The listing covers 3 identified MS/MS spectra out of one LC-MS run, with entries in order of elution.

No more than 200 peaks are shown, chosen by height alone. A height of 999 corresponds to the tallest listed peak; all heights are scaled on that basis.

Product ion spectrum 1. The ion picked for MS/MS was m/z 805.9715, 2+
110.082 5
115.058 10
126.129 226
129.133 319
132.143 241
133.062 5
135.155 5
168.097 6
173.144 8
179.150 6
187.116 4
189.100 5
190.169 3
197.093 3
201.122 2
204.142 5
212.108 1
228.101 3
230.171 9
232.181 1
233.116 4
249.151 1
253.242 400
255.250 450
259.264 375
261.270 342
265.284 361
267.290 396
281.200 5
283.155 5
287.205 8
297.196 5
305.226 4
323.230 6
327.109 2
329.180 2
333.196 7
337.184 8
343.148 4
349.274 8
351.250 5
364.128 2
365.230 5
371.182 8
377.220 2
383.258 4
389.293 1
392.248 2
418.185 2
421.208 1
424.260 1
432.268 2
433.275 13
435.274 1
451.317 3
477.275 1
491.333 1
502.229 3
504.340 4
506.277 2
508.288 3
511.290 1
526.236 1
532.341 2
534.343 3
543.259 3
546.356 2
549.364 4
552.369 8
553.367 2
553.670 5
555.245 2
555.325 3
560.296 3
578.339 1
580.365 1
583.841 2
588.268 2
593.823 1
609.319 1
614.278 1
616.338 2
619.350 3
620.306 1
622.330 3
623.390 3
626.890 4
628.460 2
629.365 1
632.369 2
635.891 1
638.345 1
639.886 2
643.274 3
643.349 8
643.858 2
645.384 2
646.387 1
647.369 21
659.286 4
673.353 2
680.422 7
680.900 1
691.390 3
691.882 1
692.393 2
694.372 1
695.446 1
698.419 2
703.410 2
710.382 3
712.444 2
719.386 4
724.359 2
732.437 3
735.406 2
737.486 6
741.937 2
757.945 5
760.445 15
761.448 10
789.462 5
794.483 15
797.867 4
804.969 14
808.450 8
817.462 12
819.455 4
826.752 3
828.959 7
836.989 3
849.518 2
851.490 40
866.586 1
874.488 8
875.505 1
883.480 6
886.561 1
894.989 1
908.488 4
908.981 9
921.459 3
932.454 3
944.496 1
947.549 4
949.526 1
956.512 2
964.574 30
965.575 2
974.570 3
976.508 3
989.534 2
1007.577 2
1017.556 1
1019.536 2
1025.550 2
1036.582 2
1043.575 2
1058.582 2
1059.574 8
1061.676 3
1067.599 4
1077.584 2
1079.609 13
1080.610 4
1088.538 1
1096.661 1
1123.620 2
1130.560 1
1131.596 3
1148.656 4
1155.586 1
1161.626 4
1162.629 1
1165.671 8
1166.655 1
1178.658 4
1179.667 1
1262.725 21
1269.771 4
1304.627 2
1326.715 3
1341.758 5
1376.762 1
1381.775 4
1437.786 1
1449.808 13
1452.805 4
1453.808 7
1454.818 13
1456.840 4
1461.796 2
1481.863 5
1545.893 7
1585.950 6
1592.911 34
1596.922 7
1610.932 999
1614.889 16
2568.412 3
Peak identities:
ion	m/z
parent	1610.932
reporter	129.133
reporter	132.143
reporter	126.129
y6	851.490
y7	964.574
b3	647.369
b4	760.445
y5	794.483
y8	1079.609
b1	433.275
b5	817.462
b4 13C	761.448
b6	874.488
b8	1059.574
y2	552.369
y3	680.422
reporter	135.155
y9	1178.658
y8 13C	1080.610
y7-NH3	947.549
a2	504.340
y9-NH3	1161.626
y1	451.317
y7 13C	965.575
b2	532.341
y2 13C	553.367
y9-NH3 13C	1162.629
b3-H2O	629.365
y9 13C	1179.667
ID: [TMTpro]-QVDIGGGQTK[TMTpro]
Reliability: 90%
Other candidates: none
PTMs: a TMTpro tag on the N-terminus and a TMTpro tag on K10
Cleavages seen: 9 of 9

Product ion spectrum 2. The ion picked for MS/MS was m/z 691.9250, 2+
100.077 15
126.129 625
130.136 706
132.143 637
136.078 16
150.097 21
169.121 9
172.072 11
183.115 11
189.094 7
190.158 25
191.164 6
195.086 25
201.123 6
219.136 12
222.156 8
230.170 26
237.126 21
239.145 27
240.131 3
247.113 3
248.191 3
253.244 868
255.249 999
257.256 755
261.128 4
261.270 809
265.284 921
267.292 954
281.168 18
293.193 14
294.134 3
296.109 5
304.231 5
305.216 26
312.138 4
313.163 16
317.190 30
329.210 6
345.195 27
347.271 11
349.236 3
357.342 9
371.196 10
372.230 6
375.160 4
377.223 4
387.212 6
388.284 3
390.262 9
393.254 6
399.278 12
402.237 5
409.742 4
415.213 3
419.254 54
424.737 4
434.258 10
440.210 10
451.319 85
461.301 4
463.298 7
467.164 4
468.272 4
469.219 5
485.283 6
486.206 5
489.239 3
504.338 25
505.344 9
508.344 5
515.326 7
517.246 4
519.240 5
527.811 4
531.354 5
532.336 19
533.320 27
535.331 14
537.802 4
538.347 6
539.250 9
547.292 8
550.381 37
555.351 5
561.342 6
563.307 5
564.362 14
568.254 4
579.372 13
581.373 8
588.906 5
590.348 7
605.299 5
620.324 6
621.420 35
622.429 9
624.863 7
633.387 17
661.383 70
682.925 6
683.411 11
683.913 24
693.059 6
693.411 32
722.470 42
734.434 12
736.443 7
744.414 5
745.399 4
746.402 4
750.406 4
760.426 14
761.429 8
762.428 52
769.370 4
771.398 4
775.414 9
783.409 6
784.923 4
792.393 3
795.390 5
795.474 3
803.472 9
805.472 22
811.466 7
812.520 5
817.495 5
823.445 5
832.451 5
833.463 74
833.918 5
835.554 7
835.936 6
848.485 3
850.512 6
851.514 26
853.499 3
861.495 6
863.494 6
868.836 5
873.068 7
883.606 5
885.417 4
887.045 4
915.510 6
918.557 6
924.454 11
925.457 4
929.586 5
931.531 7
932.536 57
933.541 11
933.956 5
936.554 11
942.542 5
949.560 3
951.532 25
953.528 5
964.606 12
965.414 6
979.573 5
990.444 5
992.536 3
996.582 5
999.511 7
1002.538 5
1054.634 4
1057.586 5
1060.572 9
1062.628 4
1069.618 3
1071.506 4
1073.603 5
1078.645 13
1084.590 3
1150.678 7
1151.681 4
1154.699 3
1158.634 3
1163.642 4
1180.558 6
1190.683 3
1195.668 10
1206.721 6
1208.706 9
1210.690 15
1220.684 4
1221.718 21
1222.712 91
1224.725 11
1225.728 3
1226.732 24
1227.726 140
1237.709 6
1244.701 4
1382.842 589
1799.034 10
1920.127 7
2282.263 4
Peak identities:
ion	m/z
reporter	130.136
reporter	132.143
reporter	126.129
parent	1382.842
y1	451.319
b5	833.463
b3	661.383
b6	932.536
b1	419.254
b4	762.428
y4	722.470
y2	550.381
y3	621.420
y5	851.514
a2	504.338
a5	805.472
b2	532.336
a3	633.387
a4	734.434
y6	964.606
b6 13C	933.541
parent-NH3²⁺	683.411
y3 13C	622.429
a2 13C	505.344
b6-NH3	915.510
parent-H2O²⁺	682.925
b4-H2O	744.414
b4-NH3	745.399
b4-NH3 13C	746.402
ID: [TMTpro]-NIETAVK[TMTpro]
Reliability: 90%
Other candidates: none
PTMs: a TMTpro tag on the N-terminus and a TMTpro tag on K7
Cleavages seen: 6 of 6

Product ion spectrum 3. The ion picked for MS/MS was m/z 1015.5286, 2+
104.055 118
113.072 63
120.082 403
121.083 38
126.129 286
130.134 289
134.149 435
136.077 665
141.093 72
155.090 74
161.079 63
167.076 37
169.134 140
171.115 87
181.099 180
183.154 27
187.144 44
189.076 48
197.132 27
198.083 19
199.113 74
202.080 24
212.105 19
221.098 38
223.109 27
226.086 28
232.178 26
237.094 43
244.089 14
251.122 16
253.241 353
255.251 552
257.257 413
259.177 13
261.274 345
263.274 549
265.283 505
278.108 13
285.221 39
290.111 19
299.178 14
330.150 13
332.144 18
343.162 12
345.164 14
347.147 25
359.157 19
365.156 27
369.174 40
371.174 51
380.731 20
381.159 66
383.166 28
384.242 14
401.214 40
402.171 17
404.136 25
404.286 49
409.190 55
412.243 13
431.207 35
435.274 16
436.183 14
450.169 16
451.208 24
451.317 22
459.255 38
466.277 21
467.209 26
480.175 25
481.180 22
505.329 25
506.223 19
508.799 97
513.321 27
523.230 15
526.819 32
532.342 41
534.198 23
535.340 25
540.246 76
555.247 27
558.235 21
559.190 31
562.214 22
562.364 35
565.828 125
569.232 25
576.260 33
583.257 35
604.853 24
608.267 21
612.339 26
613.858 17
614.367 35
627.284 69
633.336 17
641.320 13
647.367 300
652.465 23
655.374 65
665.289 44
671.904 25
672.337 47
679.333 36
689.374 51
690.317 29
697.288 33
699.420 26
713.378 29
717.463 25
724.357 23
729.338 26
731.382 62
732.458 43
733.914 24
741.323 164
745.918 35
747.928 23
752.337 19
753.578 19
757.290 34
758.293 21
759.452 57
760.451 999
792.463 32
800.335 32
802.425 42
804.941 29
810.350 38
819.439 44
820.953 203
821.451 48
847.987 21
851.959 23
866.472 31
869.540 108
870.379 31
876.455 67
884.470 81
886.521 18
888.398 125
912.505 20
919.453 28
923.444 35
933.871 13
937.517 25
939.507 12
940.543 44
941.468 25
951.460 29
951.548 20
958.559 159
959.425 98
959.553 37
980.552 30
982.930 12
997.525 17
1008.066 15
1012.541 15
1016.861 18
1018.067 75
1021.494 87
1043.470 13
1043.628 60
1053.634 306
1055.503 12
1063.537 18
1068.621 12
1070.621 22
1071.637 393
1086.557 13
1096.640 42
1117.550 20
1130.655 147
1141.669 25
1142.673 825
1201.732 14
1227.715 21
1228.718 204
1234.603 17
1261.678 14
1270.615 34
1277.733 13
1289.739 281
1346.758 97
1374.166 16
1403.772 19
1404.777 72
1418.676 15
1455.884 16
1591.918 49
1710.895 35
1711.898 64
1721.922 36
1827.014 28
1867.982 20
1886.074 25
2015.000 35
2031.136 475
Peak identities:
ion	m/z
b4	760.451
b8	1142.673
imm. Y	136.077
reporter	134.149
imm. F	120.082
b7	1071.637
b7-H2O	1053.634
b3	647.367
reporter	130.134
reporter	126.129
b9	1289.739
y8	741.323
b6	958.559
y9	888.398
imm. M	104.055
y10	959.425
b10	1346.758
y5	540.246
y6	627.284
b14 13C	1711.898
b1	404.286
b6-H2O	940.543
a4	732.458
b2	532.342
b14	1710.895
y13	1270.615
y9-H2O	870.379
int(GGS)	202.080
b11	1403.772
ID: [TMTpro]-VQDIPTIAFGGSYGGML
Reliability: 99%
Other candidates: none
PTMs: a TMTpro tag on the N-terminus
Cleavages seen: 12 of 16

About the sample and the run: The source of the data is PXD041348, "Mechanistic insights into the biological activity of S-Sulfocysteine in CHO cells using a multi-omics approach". Sample origin: Cricetulus griseus. Experimental condition: run type: fraction series; strain: CHO-K1 GS; material: cells; extract: tryptic peptides, high pH reversed-phase fraction; fraction: fraction 3. The peptides come from proteins digested with trypsin. The instrument was timsTOF Pro.